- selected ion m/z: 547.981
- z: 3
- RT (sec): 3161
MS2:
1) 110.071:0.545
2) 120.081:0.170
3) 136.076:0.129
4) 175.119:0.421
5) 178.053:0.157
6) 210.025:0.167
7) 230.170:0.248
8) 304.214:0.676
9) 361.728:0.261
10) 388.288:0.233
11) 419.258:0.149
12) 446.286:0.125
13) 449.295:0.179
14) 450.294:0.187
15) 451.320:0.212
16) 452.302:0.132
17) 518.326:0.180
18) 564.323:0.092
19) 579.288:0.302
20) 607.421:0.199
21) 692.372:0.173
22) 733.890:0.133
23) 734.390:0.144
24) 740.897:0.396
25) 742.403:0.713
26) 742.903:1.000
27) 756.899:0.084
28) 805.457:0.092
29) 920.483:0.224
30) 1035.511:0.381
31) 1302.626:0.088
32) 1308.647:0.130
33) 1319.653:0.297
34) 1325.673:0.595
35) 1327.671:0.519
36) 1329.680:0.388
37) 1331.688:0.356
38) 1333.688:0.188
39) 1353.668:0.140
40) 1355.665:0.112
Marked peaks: 175.119 y1 +R, 607.421 y2 +K[TMTpro], 304.214 y2²⁺, 361.728 y3²⁺ +D, 419.258 b1 +[TMTpro]-N, 579.288 b2 +C[Carbamidomethyl], 692.372 b3 +I, 805.457 b4 +L, 920.483 b5 +D, 1035.511 b6 +D
Match: [TMTpro]-NC[Carbamidomethyl]ILDDK[TMTpro]R (confidence 99%)
Bond coverage: 7 of 7
Protein: Intermembrane lipid transfer protein VPS13A (Vps13a, Q5H8C4)
Position in protein: 1449-1456
Organism: Mus musculus
Neutral mass: 1640.921 Da

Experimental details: Organisms in this study: Acyrthosiphon pisum and Mus musculus. The study introduces SDC-ACE, an enrichment method for S-palmitoylated peptides based on their co-precipitation with sodium deoxycholate under acidic conditions. It is applied to mouse brain, to six mouse tissues compared by TMTpro labelling, and to brains of diabetic db/db mice versus wild type. Experimental condition: material: tissue membrane protein fraction (pooled TMT mix of six tissues); tmt channels: kidney, heart, brain, liver, brown adipose tissue, white adipose tissue (2 replicates each), tissue mixture; extract: SDC-ACE enriched de-palmitoylated peptides; method: TMTpro labelling, high pH RP fractionation, Orbitrap Exploris 480, HCD; fraction: high pH fraction 05. Digestion was done with trypsin. Fragmented by HCD.